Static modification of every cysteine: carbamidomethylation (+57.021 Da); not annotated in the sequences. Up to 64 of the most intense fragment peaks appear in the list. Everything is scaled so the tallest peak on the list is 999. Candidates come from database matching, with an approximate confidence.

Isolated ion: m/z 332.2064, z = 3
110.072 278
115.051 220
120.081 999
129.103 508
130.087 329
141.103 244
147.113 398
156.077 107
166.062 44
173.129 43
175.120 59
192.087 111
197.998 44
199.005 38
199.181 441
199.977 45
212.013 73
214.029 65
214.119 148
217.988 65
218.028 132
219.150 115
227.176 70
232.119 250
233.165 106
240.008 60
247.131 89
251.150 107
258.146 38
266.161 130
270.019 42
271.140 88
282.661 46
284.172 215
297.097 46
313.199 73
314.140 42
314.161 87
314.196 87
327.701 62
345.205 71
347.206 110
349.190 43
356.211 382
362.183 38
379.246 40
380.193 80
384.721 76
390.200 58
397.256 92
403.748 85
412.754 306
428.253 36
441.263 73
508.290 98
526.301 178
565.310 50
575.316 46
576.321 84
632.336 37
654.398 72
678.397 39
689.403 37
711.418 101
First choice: IIELK[GG]HK - good, 85%; alternatively LLELK[GG]HK - speculative, 10%
Calculated mass: 993.5971 Da
Mass error: +0.3 ppm
Backbone bonds with an ion: 6 of 6
Neutral mass: 993.597 Da
Marked peaks, assuming the first: immonium H at 110.072; y1-H2O at 129.103; y1-NH3 at 130.087; y1 at 147.113; a2 at 199.181; b2 at 227.176; y2-H2O at 266.161; y2 at 284.172; b3 at 356.211; y5^2 at 384.721; y6^2 at 441.263; y3 at 526.301

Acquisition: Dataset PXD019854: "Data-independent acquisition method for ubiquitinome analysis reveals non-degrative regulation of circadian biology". The sample derives from Homo sapiens. Recorded for this sample: strain: U2OS; material: cells; treatment: MG132 (proteasome inhibitor); dose: 10 µM; time: 4 h; medium: DMEM with 10% fetal bovine serum; extract: diGly (K-ε-GG) antibody enrichment; fraction: pool P2. Digestion was done with trypsin. Fragmentation was carried out by HCD, with Q Exactive as the instrument.